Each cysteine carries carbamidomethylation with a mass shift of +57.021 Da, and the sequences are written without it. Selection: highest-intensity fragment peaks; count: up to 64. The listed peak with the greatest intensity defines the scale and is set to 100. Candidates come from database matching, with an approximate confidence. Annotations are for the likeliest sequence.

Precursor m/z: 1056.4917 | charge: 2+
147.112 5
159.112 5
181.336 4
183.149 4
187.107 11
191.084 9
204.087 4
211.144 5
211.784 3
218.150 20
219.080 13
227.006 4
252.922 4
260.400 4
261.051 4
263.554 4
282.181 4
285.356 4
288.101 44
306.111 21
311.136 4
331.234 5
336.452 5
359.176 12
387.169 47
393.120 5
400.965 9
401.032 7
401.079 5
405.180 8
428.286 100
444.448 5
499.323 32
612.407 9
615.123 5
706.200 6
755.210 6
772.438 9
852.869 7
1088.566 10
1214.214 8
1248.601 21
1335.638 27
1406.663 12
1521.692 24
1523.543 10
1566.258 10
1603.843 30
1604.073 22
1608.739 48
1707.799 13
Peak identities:
- 147.11: y1 +K
- 218.15: y2 +A
- 331.23: y3 +L
- 428.29: y4 +P
- 499.32: y5 +A
- 612.41: y6 +L
- 772.44: y7 +C
- 1088.57: y10 +TTN
- 1248.60: y11 +C
- 1335.64: y12 +S
- 1406.66: y13 +A
- 1521.69: y14 +N[Deamidated]
- 1608.74: y15 +S
- 1707.80: y16 +V
- 219.08: b2 +SM
- 306.11: b3 +S
- 405.18: b4 +V
- 288.10: b3-H2O
- 387.17: b4-H2O
- 191.08: a2
- 159.11: int SV-CO
- 183.15: int PL-CO
- 187.11: int SV
- 211.14: int PL
- 282.18: int LAP
First choice: SMSVVSN[Deamidated]ASCTTNCLAPLAK - 99%
Formula: C85H146N24O32S3
Monoisotopic mass: 2110.9697 Da
Precursor error: -0.4 ppm
Precursor neutral mass: 2110.969 Da
Stretches of unproven order: S1-M2, T11-N13

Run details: Material from Schistosoma mansoni was analysed. Conditions of this sample: material: esophageal fragment of adult worm; time: adult, 45 days after mouse infection. Protease: trypsin. Instrument for these spectra: Q Exactive HF.